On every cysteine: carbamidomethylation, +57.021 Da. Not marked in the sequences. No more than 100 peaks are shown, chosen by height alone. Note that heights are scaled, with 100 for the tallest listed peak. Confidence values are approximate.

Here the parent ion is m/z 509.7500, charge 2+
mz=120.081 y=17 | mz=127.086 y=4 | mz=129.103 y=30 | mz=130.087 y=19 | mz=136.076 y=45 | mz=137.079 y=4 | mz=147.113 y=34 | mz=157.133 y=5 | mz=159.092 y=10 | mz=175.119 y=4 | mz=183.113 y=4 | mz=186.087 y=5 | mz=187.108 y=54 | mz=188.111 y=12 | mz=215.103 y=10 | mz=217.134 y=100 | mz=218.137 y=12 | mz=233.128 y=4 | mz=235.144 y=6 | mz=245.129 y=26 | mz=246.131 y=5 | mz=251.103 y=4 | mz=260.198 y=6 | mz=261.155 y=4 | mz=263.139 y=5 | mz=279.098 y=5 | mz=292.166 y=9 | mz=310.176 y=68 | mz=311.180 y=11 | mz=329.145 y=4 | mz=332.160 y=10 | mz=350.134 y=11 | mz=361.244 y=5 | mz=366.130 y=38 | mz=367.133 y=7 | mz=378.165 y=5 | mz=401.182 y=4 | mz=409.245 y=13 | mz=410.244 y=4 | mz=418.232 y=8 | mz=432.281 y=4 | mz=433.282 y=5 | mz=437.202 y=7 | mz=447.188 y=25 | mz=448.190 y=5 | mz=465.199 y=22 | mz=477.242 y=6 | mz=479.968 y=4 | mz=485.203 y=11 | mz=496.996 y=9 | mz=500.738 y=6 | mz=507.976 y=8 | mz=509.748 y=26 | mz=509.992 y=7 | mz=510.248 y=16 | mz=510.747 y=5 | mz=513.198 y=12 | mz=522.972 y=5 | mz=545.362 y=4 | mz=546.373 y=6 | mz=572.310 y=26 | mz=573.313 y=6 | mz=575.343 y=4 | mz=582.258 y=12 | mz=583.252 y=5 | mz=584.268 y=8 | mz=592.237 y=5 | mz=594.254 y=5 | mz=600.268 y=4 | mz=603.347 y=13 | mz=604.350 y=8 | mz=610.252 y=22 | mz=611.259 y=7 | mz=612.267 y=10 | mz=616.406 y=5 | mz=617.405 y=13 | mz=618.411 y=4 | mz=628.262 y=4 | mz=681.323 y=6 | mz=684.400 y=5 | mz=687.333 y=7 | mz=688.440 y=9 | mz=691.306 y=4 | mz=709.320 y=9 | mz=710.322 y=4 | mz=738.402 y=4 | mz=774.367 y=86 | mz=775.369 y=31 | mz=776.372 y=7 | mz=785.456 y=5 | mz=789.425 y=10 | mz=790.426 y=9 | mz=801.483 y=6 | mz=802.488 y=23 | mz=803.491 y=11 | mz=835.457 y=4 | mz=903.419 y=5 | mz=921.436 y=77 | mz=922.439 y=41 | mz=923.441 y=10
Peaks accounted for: 217.134 is a2, 774.367 is y6, 921.436 is y7, 310.176 is y2, 136.076 is immonium Y, 922.439 is y7 13C, 366.130 is int SDY, 147.113 is y1, 775.369 is y6 13C, 129.103 is y1-H2O, 245.129 is b2, 509.748 is parent²⁺, 572.310 is y4, 447.188 is b4, 610.252 is b5, 465.199 is int SDYV, 130.087 is y1-NH3, 120.081 is immonium F, 510.248 is parent²⁺ 13C, 409.245 is y3, 582.258 is a5, 218.137 is a2 13C, 513.198 is int FSDY, 350.134 is int FSD, 311.180 is y2 13C, 332.160 is b3, 923.441 is y7 13C2, 292.166 is y2-H2O, 709.320 is b6, 776.372 is y6 13C2, 367.133 is int SDY 13C, 687.333 is y5, 611.259 is b5 13C, 681.323 is a6, 573.313 is y4 13C, 235.144 is int YV-CO, 500.738 is parent-H2O²⁺, 592.237 is b5-H2O, 263.139 is int YV, 279.098 is int DY, 510.747 is parent²⁺ 13C2, 903.419 is y7-H2O, 448.190 is b4 13C, 246.131 is b2 13C, 378.165 is int DYV, 251.103 is int DY-CO, 691.306 is b6-H2O, 710.322 is b6 13C, 410.244 is y3 13C, 137.079 is immonium Y 13C
Interpretation: PFSDYVYK (confident)
PTMs: none
Elemental formula: C50H67N9O14
Calculated monoisotopic mass: 1017.4807 Da
From protein: Dihydropyrimidinase-related protein 3 (DPYSL3, Q14195)
Position in protein: 473-480
Taxon: Homo sapiens
Measured neutral mass: 1017.485 Da

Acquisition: Taxonomy: Homo sapiens. Fragmented by HCD.